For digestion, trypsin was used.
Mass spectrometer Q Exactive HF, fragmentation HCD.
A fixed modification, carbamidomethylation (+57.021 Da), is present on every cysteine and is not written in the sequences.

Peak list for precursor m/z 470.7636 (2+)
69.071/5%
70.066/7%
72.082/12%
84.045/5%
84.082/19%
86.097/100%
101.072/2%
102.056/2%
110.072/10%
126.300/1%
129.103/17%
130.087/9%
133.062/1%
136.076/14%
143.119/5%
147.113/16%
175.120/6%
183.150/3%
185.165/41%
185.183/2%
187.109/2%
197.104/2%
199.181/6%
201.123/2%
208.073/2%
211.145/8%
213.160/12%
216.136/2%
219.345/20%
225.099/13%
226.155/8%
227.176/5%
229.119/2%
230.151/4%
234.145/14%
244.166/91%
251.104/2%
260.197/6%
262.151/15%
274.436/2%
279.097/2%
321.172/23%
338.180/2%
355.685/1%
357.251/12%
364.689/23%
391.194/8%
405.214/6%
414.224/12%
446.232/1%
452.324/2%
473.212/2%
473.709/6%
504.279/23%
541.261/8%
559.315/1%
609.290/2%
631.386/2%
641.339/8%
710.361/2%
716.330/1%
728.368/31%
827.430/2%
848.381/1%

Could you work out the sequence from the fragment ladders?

Precursor m/z 470.7636, charge 2+, neutral mass 939.513 Da.

y ions, from the C-terminus, starting at water plus a proton (19.018):
y1 175.120: +156.102 = R
y2 262.151: +87.031 = S
y3 391.194: +129.043 = E
y4 504.279: +113.085 = L/I
y5 641.339: +137.060 = H
y6 728.368: +87.029 = S
y7 827.430: +99.062 = V
From the last y ion to the intact peptide (MH+): 113.09 = L/I

Matched peptide: IVSHLESR. Calculated mass: 939.514 Da. The ladders do not distinguish L from I.

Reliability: firm
Fragment ions: 175.120 -> y1+ +R | 262.151 -> y2+ +S | 391.194 -> y3+ +E | 504.279 -> y4+ +L | 641.339 -> y5+ +H | 321.172 -> y5++ | 728.368 -> y6+ +S | 364.689 -> y6++ | 827.430 -> y7+ +V | 414.224 -> y7++ | 213.160 -> b2+ +IV | 710.361 -> y6-H2O+ | 355.685 -> y6-H2O++ | 405.214 -> y7-H2O++ | 185.165 -> a2+ | 187.109 -> VS internal | 197.104 -> SH-CO internal | 225.099 -> SH internal | 338.180 -> SHL internal | 72.082 -> immonium V | 84.045 -> immonium E-H2O | 86.097 -> immonium L/I | 102.056 -> immonium E | 110.072 -> immonium H